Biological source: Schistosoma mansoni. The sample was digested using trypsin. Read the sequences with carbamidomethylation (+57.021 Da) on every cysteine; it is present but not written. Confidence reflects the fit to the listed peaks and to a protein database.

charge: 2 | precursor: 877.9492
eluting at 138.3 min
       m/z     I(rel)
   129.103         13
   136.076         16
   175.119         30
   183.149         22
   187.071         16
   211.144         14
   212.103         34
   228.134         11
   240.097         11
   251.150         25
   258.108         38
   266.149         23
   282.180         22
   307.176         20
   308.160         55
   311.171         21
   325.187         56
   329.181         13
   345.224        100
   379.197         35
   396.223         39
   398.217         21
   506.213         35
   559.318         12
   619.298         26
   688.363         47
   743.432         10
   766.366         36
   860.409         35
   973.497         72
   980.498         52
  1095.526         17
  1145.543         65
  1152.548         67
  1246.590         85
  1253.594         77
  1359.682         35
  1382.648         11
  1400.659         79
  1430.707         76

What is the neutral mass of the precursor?
Evaluating 2 × (m/z − 1.00728) gives 1753.884 Da.

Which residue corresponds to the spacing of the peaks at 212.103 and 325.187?
A difference of 113.084 is observed; it matches leucine or isoleucine (L/I), residue mass 113.084.

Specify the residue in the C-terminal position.
R = arginine.

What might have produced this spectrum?
1) NPIALTGDLGDEVDGLR (prob. 0.99)

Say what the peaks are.
175.12 [y1] | 183.15 [int PI-CO] | 211.14 [int PI] | 212.10 [b2] | 282.18 [int PIA] | 307.18 [b3-H2O] | 308.16 [b3-NH3] | 325.19 [b3] | 345.22 [y3] | 379.20 [b4-NH3] | 396.22 [b4] | 559.32 [y5] | 688.36 [y6] | 860.41 [y8] | 973.50 [y9] | 1145.54 [y11] | 1246.59 [y12] | 1359.68 [y13] | 1430.71 [y14]
Another precursor seems to contribute: EGAVFTGDTLFLGGCGR [z=2] - 187.07 [b2] | 258.11 [b3] | 506.21 [y5] | 619.30 [y6] | 766.37 [y7] | 980.50 [y9] | 1095.53 [y10] | 1152.55 [y11] | 1253.59 [y12] | 1400.66 [y13]